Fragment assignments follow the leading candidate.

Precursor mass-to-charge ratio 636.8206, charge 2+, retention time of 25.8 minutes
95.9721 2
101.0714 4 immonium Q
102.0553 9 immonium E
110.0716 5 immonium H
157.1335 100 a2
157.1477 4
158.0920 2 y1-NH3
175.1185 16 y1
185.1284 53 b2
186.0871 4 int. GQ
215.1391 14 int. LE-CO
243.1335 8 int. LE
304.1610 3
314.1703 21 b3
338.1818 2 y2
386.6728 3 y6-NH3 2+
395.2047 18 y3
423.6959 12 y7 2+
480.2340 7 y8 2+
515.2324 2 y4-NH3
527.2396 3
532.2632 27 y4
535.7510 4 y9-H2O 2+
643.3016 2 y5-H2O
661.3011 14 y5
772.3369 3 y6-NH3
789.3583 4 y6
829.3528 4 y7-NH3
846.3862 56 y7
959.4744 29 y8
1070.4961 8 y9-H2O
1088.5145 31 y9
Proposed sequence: ALELGQEHGYR
Estimated probability: 99%
Alternatives: none
Mods: none
Formula: C55H85N17O18
Precursor error: +0.6 ppm
Cleavages seen: 9 of 10
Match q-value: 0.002
Source protein: Vitamin B12-dependent ribonucleotide reductase (SAMN04488557_1937, A0A1I7NFM8)
Location: 655-665
Observed mass: 1271.627 Da
Peptide ends: one end was not made by the enzyme
Order not shown by the fragments: A1-L2

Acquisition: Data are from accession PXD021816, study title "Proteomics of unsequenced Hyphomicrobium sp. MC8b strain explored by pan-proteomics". Sampled organism(s): Hyphomicrobium sp. MC8b. Sample conditions: strain: MC8b; material: cells; medium: mineral minimal medium; time: exponential phase; genome: PRJEB40967. The peptides result from digestion with trypsin. The spectra were recorded on Q Exactive HF.